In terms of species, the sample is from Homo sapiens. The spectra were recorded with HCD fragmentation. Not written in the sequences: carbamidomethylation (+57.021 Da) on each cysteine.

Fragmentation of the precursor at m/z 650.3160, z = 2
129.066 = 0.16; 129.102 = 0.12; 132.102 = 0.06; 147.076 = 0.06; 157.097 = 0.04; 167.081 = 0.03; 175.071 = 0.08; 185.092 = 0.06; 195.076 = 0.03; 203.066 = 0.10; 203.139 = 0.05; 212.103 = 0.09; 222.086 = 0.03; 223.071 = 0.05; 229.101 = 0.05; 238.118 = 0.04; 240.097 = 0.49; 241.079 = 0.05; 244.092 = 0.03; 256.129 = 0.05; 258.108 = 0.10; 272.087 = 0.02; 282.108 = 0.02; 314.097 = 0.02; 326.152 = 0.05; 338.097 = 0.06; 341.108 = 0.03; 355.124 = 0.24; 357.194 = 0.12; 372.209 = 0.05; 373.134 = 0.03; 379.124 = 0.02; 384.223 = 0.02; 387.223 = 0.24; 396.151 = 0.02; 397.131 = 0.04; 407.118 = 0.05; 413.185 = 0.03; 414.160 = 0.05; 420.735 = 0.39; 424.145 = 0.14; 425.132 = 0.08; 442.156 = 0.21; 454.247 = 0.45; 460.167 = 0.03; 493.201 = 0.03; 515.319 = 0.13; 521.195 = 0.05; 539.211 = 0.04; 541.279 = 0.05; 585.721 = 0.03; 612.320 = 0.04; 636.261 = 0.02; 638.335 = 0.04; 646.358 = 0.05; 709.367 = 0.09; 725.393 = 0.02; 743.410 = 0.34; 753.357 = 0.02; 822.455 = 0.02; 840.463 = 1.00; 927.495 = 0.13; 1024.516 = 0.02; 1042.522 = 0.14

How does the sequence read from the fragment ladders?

Precursor (2+) at m/z 650.3160: neutral mass 1298.617 Da.

y series, read from the C-terminus, beginning at water plus a proton (19.018):
y1 132.102: +113.084 = L/I
y2 203.139: +71.037 = A
y4 387.223: +184.084 = a gap (could be P + S, in either order)
y5 515.319: +128.096 = K
y6 646.358: +131.039 = M
y7 743.410: +97.052 = P
y8 840.463: +97.053 = P
y9 927.495: +87.032 = S
y10 1042.522: +115.027 = D
From the end of the y ladder to the whole peptide (MH+): 257.10 = a gap (could be A + W, or C(+57.02) + P, or E + Q, in either order)

b series from the N-terminal end, starting value H+ (1.007):
b2 258.108: +257.101 = a gap (could be A + W, or C(+57.02) + P, or E + Q, in either order)
b3 373.134: +115.026 = D
b4 460.167: +87.033 = S

These singly charged ions give only part of the sequence: [257.101]DSPPMK[184.084]AL. I and L are not distinguished.

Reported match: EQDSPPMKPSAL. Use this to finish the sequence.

EQ weighs 257.101, for the gap of 257.101.
PS weighs 184.085, for the gap of 184.084.
Whole peptide: calculated 1298.618 Da, measured 1298.617.

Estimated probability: 99%
Marked peaks: 840.463: y8, 240.097: b2-H2O, 454.247: internal PPMK, 420.735: y8^2, 743.410: y7, 387.223: y4, 355.124: b3-H2O, 442.156: b4-H2O, 1042.522: y10, 515.319: y5, 927.495: y9, 357.194: internal PMK, 258.108: b2, 203.066: internal DS, 175.071: internal DS-CO, 185.092: internal SP, 132.102: y1, 326.152: internal PPM, 203.139: y2, 229.101: internal PM, 541.279: internal PMKPS, 372.209: y7^2, 256.129: internal PSA, 646.358: y6, 241.079: b2-NH3, 612.320: internal PMKPSA, 638.335: internal PPMKPS, 157.097: internal SP-CO, 539.211: b5-H2O, 238.118: internal PSA-H2O, 373.134: b3, 167.081: internal SP-H2O, 460.167: b4, 413.185: internal SPPM, 244.092: internal QD, 822.455: y8-H2O, 636.261: b6-H2O, 725.393: y7-H2O, 1024.516: y10-H2O, 384.223: internal KPSA